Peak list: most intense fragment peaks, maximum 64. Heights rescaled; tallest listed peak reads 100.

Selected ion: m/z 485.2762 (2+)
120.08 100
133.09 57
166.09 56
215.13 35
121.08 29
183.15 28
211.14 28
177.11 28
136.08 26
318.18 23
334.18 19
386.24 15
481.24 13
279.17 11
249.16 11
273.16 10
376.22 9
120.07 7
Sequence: FGLYLPLF [secure, 99%]
Modified residues: none | Backbone bonds with an ion: 5 of 7 | Observed mass: 968.538 Da | Peptide ends: one end was not made by the enzyme | Order not fixed by the main ion series: F1-L3
Peaks accounted for: 120.08 -> imm(F); 136.08 -> imm(Y); 166.09 -> y1; 183.15 -> internal LP-CO; 211.14 -> internal LP; 279.17 -> y2; 318.18 -> b3; 334.18 -> internal GLY; 376.22 -> y3; 481.24 -> b4

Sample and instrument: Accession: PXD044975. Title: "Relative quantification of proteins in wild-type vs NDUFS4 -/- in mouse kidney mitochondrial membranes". The sample comes from Mus musculus. Sample conditions: material: kidney mitochondrial membranes; genotype: wild type; health: healthy; time: age 4-5 weeks. Proteins were subjected to digestion with trypsin. Precursors were fragmented using HCD; instrument: Q Exactive HF.